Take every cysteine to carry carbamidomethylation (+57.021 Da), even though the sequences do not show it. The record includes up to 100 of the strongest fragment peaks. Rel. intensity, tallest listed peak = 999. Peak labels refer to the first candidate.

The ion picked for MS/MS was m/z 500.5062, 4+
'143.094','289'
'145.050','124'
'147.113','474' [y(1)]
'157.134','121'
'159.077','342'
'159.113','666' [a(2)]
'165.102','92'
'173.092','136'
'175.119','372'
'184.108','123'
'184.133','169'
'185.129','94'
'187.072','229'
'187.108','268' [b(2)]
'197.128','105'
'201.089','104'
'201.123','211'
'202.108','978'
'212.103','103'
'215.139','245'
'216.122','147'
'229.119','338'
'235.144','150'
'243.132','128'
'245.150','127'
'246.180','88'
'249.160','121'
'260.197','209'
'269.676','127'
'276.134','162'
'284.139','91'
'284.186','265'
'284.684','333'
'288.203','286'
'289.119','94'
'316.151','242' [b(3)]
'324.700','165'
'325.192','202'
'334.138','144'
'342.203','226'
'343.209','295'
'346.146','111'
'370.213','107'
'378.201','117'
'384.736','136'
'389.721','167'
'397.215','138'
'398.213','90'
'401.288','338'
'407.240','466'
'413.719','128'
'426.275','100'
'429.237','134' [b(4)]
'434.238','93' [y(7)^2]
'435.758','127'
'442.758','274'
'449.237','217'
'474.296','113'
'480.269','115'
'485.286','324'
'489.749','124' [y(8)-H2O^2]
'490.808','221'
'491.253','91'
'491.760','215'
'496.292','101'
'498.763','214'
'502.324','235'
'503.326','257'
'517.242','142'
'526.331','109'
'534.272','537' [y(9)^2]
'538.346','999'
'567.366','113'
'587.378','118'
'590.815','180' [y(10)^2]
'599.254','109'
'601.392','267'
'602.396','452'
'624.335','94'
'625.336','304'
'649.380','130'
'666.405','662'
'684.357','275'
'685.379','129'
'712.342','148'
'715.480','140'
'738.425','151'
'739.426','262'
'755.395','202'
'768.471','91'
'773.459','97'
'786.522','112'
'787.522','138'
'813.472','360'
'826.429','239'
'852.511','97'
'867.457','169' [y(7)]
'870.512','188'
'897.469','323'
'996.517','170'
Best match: SVELFNELAEDADKYKK 0.99
PTMs: none | Monoisotopic mass: 1997.9946 Da | Precursor error: +0.6 ppm | Share of listed intensity explained: 13% | Bonds covered: 7 of 16 | Protein: Heat shock protein 90 (HSP2, D7FJU9)
Likely interfering peptide: LDLYVAAAGFHPAR [z=3] - 175.119 y(1), 229.119 b(2), 342.203 b(3), 343.209 y(3), 480.269 y(4), 684.357 y(6), 755.395 y(7), 826.429 y(8), 897.469 y(9)

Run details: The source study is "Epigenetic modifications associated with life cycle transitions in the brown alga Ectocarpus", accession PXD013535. This sample is of Ectocarpus siliculosus origin. Conditions of this sample: strain: Ec32; material: histones from isolated nuclei; extract: acid-extracted histones, SDS-PAGE gel band, protease digest. Protein digestion was performed with trypsin. Fragmentation by HCD; spectra measured on Q Exactive HF-X.